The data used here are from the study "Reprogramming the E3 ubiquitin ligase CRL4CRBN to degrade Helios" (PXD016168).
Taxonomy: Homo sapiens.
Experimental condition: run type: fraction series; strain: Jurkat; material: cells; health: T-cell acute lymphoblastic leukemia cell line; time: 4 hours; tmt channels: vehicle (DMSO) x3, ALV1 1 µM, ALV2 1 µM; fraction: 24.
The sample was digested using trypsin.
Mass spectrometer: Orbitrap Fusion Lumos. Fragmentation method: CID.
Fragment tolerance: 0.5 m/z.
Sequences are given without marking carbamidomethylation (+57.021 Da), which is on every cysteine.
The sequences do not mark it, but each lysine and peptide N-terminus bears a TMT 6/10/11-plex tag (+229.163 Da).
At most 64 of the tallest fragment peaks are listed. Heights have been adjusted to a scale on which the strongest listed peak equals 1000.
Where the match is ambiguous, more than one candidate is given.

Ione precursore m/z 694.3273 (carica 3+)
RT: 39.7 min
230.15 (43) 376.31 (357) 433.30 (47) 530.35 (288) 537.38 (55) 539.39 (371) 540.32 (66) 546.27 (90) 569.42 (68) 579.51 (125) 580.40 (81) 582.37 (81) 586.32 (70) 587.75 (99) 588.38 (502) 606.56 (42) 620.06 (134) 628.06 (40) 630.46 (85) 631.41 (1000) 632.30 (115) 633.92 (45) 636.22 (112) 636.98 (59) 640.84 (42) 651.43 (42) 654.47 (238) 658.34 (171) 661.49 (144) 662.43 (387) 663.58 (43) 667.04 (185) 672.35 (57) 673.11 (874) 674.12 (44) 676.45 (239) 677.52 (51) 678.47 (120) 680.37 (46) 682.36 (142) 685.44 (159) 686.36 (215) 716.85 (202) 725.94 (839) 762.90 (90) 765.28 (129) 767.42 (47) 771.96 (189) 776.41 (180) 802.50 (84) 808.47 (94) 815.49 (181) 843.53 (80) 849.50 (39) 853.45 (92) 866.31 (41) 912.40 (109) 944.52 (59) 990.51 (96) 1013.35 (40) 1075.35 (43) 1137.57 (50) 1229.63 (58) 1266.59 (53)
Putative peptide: NSVTPDM[+31.9898]MEEM[+15.9949]YK
Conf.: 0.70
Competing matches: NSVTPDMM[+31.9898]EEM[+15.9949]YK (prob. 0.20)
These differ only in where the modification sits.
Source protein: Large ribosomal subunit protein uL18 (RPL5, P46777)
Location: 229-241
Precursor neutral mass: 2079.960 Da
Peak assignments (first sequence):
ion	m/z
y1	376.31
y2	539.39
y3	686.36
y4	815.49
y5	944.52
y7++	620.06
y9++	725.94
y10++	776.41
b3	530.35
b4	631.41
b6	843.53
b8	1137.57
b8++	569.42
b9	1266.59
b9++	633.92
b11++	771.96
b12++	853.45
y9-H2O++	716.85
y10-H2O++	767.42
b11-H2O++	762.90
y2 13C	540.32
b4 13C	632.30